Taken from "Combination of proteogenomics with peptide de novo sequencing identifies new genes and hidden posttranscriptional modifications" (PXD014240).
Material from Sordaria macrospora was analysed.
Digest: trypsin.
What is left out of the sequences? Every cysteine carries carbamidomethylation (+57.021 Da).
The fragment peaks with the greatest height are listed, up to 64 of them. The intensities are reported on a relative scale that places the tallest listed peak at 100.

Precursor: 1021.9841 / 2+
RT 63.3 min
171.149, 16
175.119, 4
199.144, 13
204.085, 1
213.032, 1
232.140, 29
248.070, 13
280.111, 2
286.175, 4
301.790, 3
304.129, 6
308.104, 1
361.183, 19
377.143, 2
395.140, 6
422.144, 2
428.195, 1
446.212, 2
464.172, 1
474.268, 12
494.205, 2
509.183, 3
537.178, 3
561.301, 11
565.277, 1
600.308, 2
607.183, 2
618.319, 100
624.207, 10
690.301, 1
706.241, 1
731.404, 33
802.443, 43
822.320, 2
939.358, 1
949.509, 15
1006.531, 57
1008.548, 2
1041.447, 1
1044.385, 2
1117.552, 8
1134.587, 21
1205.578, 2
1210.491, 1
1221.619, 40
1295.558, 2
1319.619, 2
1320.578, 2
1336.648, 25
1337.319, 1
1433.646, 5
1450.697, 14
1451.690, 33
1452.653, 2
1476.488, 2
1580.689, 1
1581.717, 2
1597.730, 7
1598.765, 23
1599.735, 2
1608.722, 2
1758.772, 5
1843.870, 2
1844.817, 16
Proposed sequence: VVSCFNDSQGFAIGSIEGR (confidence 99%)
Modified residues: only the fixed ones
Elemental formula: C87H135N25O30S
Theoretical neutral mass: 2041.9527 Da
Intensity explained: 80%
Bond coverage: 17 of 18
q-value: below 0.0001
From protein: Poly(A)+ RNA export protein (SMACR_05598, A0A8S8ZHL0)
Order not shown by the fragments: none
Identified fragments: 175.119 y1, 232.140 y2, 361.183 y3, 474.268 y4, 561.301 y5, 618.319 y6, 731.404 y7, 802.443 y8, 949.509 y9, 1006.531 y10, 1134.587 y11, 1221.619 y12, 1336.648 y13, 1450.697 y14, 1844.817 y17, 199.144 b2, 286.175 b3, 446.212 b4, 600.308 y6-H2O, 1117.552 y11-NH3, 1319.619 y13-NH3, 428.195 b4-H2O, 171.149 a2, 248.070 SC internal, 280.111 CF-CO internal, 308.104 CF internal, 377.143 FND internal, 395.140 SCF internal, 494.205 VSCF internal, 509.183 SCFN internal, 537.178 CFND internal